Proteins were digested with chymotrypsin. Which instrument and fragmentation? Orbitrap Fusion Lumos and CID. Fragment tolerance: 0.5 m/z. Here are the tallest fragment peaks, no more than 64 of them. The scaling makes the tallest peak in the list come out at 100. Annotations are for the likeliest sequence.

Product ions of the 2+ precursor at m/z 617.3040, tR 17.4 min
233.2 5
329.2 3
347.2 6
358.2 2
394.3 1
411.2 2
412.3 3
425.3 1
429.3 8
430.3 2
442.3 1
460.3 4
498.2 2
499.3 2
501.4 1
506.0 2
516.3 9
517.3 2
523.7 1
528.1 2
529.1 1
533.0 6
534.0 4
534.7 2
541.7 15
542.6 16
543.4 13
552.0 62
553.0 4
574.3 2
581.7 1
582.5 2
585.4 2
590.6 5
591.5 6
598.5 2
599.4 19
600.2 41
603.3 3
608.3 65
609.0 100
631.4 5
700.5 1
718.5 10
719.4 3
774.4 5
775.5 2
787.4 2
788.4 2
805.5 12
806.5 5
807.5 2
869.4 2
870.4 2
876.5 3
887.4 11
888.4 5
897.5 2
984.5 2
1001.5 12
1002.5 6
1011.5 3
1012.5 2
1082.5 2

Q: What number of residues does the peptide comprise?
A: Number of residues: 12.

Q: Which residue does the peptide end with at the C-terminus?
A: L/I (leucine or isoleucine).

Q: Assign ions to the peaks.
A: 233.2 y2 +TL, 347.2 y3 +N, 460.3 y4 +L, 631.4 y6 +GN, 718.5 y7 +S, 805.5 y8 +S, 876.5 y9 +A, 358.2 b3 +QQT, 429.3 b4 +A, 516.3 b5 +S, 603.3 b6 +S, 774.4 b8 +GN, 887.4 b9 +L, 1001.5 b10 +N, 329.2 y3-H2O, 412.3 b4-NH3, 499.3 b5-NH3, 608.3 prec-H2O²⁺, 430.3 b4+i, 517.3 b5+i, 719.4 y7+i, 775.5 b8+i, 806.5 y8+i, 888.4 b9+i, 1002.5 b10+i

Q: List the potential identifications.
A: QQTASSGNLNTL, probability 99%

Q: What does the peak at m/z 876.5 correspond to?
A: The ion y9 accounts for m/z 876.5: the last 9 residues (ASSGNLNTL), charge 1+.